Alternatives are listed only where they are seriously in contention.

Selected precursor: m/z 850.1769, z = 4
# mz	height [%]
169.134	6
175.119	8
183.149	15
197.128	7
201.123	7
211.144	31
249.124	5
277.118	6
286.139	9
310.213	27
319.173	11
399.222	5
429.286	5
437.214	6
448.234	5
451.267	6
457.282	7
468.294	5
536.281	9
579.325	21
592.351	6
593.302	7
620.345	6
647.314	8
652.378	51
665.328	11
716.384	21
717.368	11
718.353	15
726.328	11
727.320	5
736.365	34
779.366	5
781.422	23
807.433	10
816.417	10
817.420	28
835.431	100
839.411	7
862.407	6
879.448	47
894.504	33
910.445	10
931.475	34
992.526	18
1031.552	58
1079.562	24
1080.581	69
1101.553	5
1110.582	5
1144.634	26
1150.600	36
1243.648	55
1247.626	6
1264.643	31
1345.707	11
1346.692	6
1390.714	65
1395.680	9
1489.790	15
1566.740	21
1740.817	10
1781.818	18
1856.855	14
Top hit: EIGVHEAVPVLLGDIDSSGNMNASIYHLFGSR
Chance of being right: 99%
Chemical formula: C149H233N41O48S
Calculated monoisotopic mass: 3396.6772 Da
Share of listed intensity explained: 53%
Backbone bonds with an ion: 19 of 31
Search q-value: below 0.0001
Precursor neutral mass: 3396.678 Da
Residues the ladder does not order: E1-V4, P9-V10, L12-D16, G19-N20, L28-F29, G30-S31
Peak assignments: {"175.119": "y1+", "319.173": "y3+", "579.325": "y5+", "716.384": "y6+", "879.448": "y7+", "992.526": "y8+", "1079.562": "y9+", "1150.600": "y10+", "1264.643": "y11+", "1395.680": "y12+", "1566.740": "y14+", "1740.817": "y16+", "399.222": "b4+", "536.281": "b5+", "665.328": "b6+", "736.365": "b7+", "835.431": "b8+", "1031.552": "b10+", "1144.634": "b11+", "448.234": "y4-H2O+", "1247.626": "y11-NH3+", "647.314": "b6-H2O+", "718.353": "b7-H2O+", "817.420": "b8-H2O+", "807.433": "a8+", "169.134": "internal-VP-CO", "197.128": "internal-VP", "201.123": "internal-SI", "286.139": "internal-LGD", "310.213": "internal-PVL", "437.214": "internal-VHEA"}

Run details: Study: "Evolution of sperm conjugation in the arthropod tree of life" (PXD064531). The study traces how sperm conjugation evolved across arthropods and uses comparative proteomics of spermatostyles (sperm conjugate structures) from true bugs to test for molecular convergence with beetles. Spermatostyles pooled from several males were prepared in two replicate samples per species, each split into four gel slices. Sample conditions: organism: Cuerna striata; material: spermatostyles (pooled from several males); extract: SDS-PAGE gel slice, in-gel tryptic digest; fraction: gel slice 4. Enzyme: trypsin. The measurements were made on Orbitrap Fusion Lumos.